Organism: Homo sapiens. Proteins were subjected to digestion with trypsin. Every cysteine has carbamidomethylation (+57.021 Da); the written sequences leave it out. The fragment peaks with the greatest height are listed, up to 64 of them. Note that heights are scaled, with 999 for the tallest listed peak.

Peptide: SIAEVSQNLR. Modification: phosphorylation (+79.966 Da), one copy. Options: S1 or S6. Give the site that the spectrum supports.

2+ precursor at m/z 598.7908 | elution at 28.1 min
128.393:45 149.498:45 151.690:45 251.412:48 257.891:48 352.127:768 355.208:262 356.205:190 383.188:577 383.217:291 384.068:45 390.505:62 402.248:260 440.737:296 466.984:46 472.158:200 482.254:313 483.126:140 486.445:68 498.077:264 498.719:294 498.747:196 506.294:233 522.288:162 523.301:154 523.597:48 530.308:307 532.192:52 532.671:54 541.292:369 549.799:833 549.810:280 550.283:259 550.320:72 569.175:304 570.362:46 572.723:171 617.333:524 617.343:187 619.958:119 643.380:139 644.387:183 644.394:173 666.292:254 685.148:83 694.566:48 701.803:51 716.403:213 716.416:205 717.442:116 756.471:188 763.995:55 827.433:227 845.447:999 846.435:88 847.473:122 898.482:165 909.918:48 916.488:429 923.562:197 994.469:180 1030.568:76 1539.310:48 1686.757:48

Supporting ion data: b3 at 352.127, y5 at 617.333 and y7 at 845.447. Fit: S1, not S6. Assigned site S1: S[Phospho]IAEVSQNLR.

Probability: 99%
Assignments: 352.127 -> b3; 383.188 -> b4-H3PO4; 402.248 -> y3; 482.254 -> b5-H3PO4; 530.308 -> y4; 549.799 -> precursor-H3PO4 2+; 617.333 -> y5; 716.403 -> y6; 827.433 -> y7-H2O; 845.447 -> y7; 898.482 -> y8-H2O; 916.488 -> y8